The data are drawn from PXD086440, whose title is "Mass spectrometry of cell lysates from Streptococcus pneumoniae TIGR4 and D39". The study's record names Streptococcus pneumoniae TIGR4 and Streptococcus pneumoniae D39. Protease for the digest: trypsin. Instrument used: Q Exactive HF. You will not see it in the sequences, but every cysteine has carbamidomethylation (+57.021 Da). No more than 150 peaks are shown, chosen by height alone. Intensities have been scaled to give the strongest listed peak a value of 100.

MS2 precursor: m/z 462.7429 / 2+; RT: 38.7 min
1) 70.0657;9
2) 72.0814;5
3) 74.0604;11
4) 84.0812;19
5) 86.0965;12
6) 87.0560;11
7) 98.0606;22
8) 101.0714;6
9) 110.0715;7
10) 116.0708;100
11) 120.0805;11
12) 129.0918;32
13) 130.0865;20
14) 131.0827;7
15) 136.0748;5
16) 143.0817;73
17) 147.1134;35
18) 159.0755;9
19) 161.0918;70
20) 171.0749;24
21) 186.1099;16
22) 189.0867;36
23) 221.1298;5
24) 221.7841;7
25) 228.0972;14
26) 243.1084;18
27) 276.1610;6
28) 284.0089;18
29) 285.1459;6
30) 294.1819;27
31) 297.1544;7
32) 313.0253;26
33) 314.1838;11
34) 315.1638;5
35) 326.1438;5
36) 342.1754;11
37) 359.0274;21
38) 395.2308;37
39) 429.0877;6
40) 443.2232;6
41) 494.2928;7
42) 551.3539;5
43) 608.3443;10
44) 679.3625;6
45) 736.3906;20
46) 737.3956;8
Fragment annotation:
m/z 147.1134: y1
m/z 294.1819: y2
m/z 395.2308: y3
m/z 494.2928: y4
m/z 608.3443: y5
m/z 736.3906: y7
m/z 189.0867: b2
m/z 130.0865: y1-NH3
m/z 171.0749: b2-H2O
m/z 228.0972: b3-H2O
m/z 161.0918: a2
m/z 243.1084: internal-GAN
m/z 342.1754: internal-GANV
m/z 72.0814: immonium V
m/z 74.0604: immonium T
m/z 84.0812: immonium K-NH3
m/z 87.0560: immonium N
m/z 120.0805: immonium F
m/z 737.3956: y7 isotope
Proposed peptide: STGANVTFK (99%)
Mods: none
Molecular formula: C40H65N11O14
Explained intensity: 47%
Bond coverage: 6 of 8
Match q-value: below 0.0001
From protein: Leucine--tRNA ligase (leuS, Q04MJ2)
Protein's organism: Streptococcus pneumoniae
Order not shown by the fragments: S1-T2, G3-A4